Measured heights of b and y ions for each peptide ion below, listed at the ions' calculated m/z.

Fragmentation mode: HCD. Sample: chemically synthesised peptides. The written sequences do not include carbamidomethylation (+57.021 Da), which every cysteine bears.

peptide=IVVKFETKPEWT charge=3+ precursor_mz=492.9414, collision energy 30
mz:120.0655 int:96 [y1]
mz:213.1598 int:80 [b2]
mz:306.1448 int:22 [y2]
mz:312.2282 int:8 [b3]
mz:440.3231 int:3 [b4]
mz:532.2402 int:47 [y4]
mz:583.2980 int:100 [y9²⁺]
mz:586.3397 int:6 [b10²⁺]
mz:632.8323 int:86 [y10²⁺]
mz:660.3351 int:14 [y5]
mz:679.3793 int:7 [b11²⁺]
mz:682.3665 int:68 [y11²⁺]
mz:716.4341 int:6 [b6]
mz:761.3828 int:29 [y6]
mz:817.4818 int:4 [b7]
mz:890.4254 int:42 [y7]
mz:945.5768 int:4 [b8]
mz:1037.4939 int:90 [y8]
mz:1165.5887 int:14 [y9]

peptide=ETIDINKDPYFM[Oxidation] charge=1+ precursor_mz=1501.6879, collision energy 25
mz:313.1216 int:2 [y2]
mz:459.2086 int:4 [b4]
mz:572.2926 int:4 [b5]
mz:573.2377 int:18 [y4]
mz:686.3356 int:5 [b6]
mz:688.2647 int:5 [y5]
mz:814.4305 int:8 [b7]
mz:816.3597 int:10 [y6]
mz:929.4575 int:100 [b8]
mz:930.4026 int:18 [y7]
mz:1026.5103 int:3 [b9]
mz:1043.4867 int:12 [y8]
mz:1158.5135 int:6 [y9]
mz:1189.5735 int:13 [b10]
mz:1336.6420 int:25 [b11]

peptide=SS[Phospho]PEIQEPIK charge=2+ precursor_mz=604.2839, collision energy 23
mz:147.1128 int:3 [y1]
mz:357.2496 int:6 [y3]
mz:477.2687 int:100 [y8²⁺]
mz:481.1330 int:1 [b4]
mz:486.2922 int:6 [y4]
mz:594.2171 int:1 [b5]
mz:614.3508 int:11 [y5]
mz:727.4349 int:8 [y6]
mz:856.4775 int:16 [y7]
mz:953.5302 int:13 [y8]

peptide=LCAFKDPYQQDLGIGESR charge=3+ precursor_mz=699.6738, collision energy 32
mz:175.1190 int:9 [y1]
mz:262.1510 int:33 [y2]
mz:274.1220 int:60 [b2]
mz:345.1591 int:23 [b3]
mz:391.1936 int:12 [y3]
mz:416.7047 int:4 [b7²⁺]
mz:448.2150 int:54 [y4]
mz:492.2275 int:6 [b4]
mz:498.2364 int:2 [b8²⁺]
mz:561.2991 int:17 [y5]
mz:618.3206 int:100 [y6]
mz:620.3225 int:7 [b5]
mz:626.2950 int:2 [b10²⁺]
mz:681.8361 int:8 [y12²⁺]
mz:683.8085 int:4 [b11²⁺]
mz:731.4046 int:48 [y7]
mz:735.3494 int:15 [b6]
mz:740.3505 int:1 [b12²⁺]
mz:803.3970 int:11 [y14²⁺]
mz:832.4022 int:4 [b7]
mz:846.4316 int:41 [y8]
mz:876.9312 int:6 [y15²⁺]
mz:912.4498 int:17 [y16²⁺]
mz:974.4902 int:31 [y9]
mz:992.4651 int:6 [y17²⁺]
mz:995.4655 int:11 [b8]
mz:1102.5487 int:9 [y10]
mz:1123.5240 int:5 [b9]
mz:1265.6121 int:3 [y11]
mz:1362.6648 int:23 [y12]
mz:1366.6096 int:2 [b11]
mz:1477.6918 int:7 [y13]
mz:1479.6937 int:2 [b12]

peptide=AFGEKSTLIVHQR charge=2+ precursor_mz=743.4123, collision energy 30
mz:175.1190 int:14 [y1]
mz:219.1128 int:20 [b2]
mz:276.1343 int:17 [b3]
mz:303.1775 int:24 [y2]
mz:405.1768 int:13 [b4]
mz:440.2365 int:32 [y3]
mz:539.3049 int:32 [y4]
mz:541.3275 int:23 [y9²⁺]
mz:605.8488 int:3 [y10²⁺]
mz:620.3038 int:12 [b6]
mz:634.3595 int:38 [y11²⁺]
mz:652.3889 int:31 [y5]
mz:707.8937 int:20 [y12²⁺]
mz:721.3515 int:7 [b7]
mz:765.4730 int:21 [y6]
mz:834.4356 int:7 [b8]
mz:866.5207 int:35 [y7]
mz:947.5197 int:7 [b9]
mz:953.5527 int:100 [y8]
mz:1046.5880 int:5 [b10]
mz:1081.6477 int:26 [y9]
mz:1183.6470 int:4 [b11]
mz:1210.6902 int:3 [y10]
mz:1267.7117 int:13 [y11]
mz:1311.7056 int:3 [b12]

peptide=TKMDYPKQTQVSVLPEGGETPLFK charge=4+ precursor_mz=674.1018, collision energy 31
mz:147.1128 int:8 [y1]
mz:230.1499 int:10 [b2]
mz:294.1812 int:10 [y2]
mz:361.1904 int:4 [b3]
mz:407.2653 int:2 [y3]
mz:407.8693 int:1 [b10³⁺]
mz:469.9027 int:4 [b12³⁺]
mz:476.2173 int:10 [b4]
mz:504.3181 int:28 [y4]
mz:537.7769 int:100 [y10²⁺]
mz:547.2710 int:2 [b9²⁺]
mz:594.3190 int:14 [y11²⁺]
mz:605.3657 int:14 [y5]
mz:611.3002 int:15 [b10²⁺]
mz:639.2807 int:28 [b5]
mz:660.8345 int:12 [b11²⁺]
mz:704.3505 int:24 [b12²⁺]
mz:734.4083 int:5 [y6]
mz:753.8847 int:35 [b13²⁺]
mz:791.4298 int:12 [y7]
mz:810.4267 int:18 [b14²⁺]
mz:848.4512 int:50 [y8]
mz:977.4938 int:21 [y9]
mz:992.4870 int:3 [b8]
mz:1074.5466 int:46 [y10]
mz:1187.6306 int:2 [y11]
mz:1320.6616 int:2 [b11]

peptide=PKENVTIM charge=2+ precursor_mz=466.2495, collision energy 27
mz:150.0583 int:100 [y1]
mz:226.1550 int:7 [b2]
mz:263.1424 int:45 [y2]
mz:335.1819 int:15 [b6²⁺]
mz:364.1901 int:6 [y3]
mz:391.7240 int:19 [b7²⁺]
mz:469.2405 int:6 [b4]
mz:568.3090 int:25 [b5]
mz:669.3566 int:91 [b6]
mz:782.4407 int:83 [b7]
mz:834.4390 int:3 [y7]

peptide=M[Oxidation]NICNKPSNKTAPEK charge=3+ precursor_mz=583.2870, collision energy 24
mz:147.1128 int:13 [y1]
mz:262.0856 int:33 [b2]
mz:373.2082 int:9 [y3]
mz:375.1697 int:29 [b3]
mz:444.2453 int:3 [y4]
mz:486.2614 int:31 [y9²⁺]
mz:535.2003 int:2 [b4]
mz:545.2930 int:12 [y5]
mz:550.3090 int:7 [y10²⁺]
mz:602.2841 int:7 [b10²⁺]
mz:607.3304 int:16 [y11²⁺]
mz:652.8079 int:3 [b11²⁺]
mz:687.3457 int:100 [y12²⁺]
mz:688.3265 int:7 [b12²⁺]
mz:743.8878 int:73 [y13²⁺]
mz:777.3382 int:4 [b6]
mz:787.4308 int:2 [y7]
mz:800.9092 int:23 [y14²⁺]
mz:801.3741 int:33 [b14²⁺]
mz:961.4230 int:2 [b8]
mz:971.5156 int:12 [y9]

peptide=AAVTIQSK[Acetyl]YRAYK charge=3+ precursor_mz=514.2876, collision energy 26
mz:143.0815 int:12 [b2]
mz:147.1128 int:3 [y1]
mz:242.1499 int:6 [b3]
mz:310.1761 int:1 [y2]
mz:343.1976 int:3 [b4]
mz:381.2133 int:1 [y3]
mz:479.2613 int:5 [y7²⁺]
mz:543.2905 int:20 [y8²⁺]
mz:599.8326 int:37 [y9²⁺]
mz:650.3564 int:100 [y10²⁺]
mz:699.8906 int:73 [y11²⁺]
mz:700.3777 int:24 [y5]
mz:735.4092 int:14 [y12²⁺]
mz:957.5153 int:6 [y7]
mz:1085.5739 int:5 [y8]

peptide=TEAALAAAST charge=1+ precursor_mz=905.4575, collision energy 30
mz:207.0975 int:6 [y2]
mz:231.0975 int:24 [b2]
mz:302.1347 int:71 [b3]
mz:349.1718 int:4 [y4]
mz:373.1718 int:100 [b4]
mz:420.2089 int:3 [y5]
mz:486.2558 int:46 [b5]
mz:533.2930 int:3 [y6]
mz:557.2930 int:70 [b6]
mz:628.3301 int:57 [b7]
mz:699.3672 int:21 [b8]

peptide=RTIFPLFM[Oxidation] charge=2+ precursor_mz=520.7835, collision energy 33
mz:166.0532 int:99 [y1]
mz:258.1561 int:1 [b2]
mz:259.6579 int:2 [b4²⁺]
mz:308.1843 int:8 [b5²⁺]
mz:313.1216 int:79 [y2]
mz:371.2401 int:10 [b3]
mz:426.2057 int:2 [y3]
mz:518.3085 int:67 [b4]
mz:523.2585 int:14 [y4]
mz:615.3613 int:6 [b5]
mz:670.3269 int:1 [y5]
mz:728.4454 int:100 [b6]
mz:875.5138 int:49 [b7]

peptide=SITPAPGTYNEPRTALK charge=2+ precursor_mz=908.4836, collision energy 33
mz:147.1128 int:11 [y1]
mz:201.1234 int:27 [b2]
mz:302.1711 int:17 [b3]
mz:673.8568 int:100 [y12²⁺]
mz:685.4355 int:32 [y6]
mz:709.3754 int:11 [y13²⁺]
mz:757.9017 int:20 [y14²⁺]
mz:808.4255 int:8 [y15²⁺]
mz:814.4781 int:9 [y7]
mz:928.5211 int:9 [y8]
mz:1091.5844 int:19 [y9]
mz:1192.6321 int:10 [y10]
mz:1249.6536 int:15 [y11]
mz:1346.7063 int:73 [y12]
mz:1417.7434 int:13 [y13]
mz:1514.7961 int:39 [y14]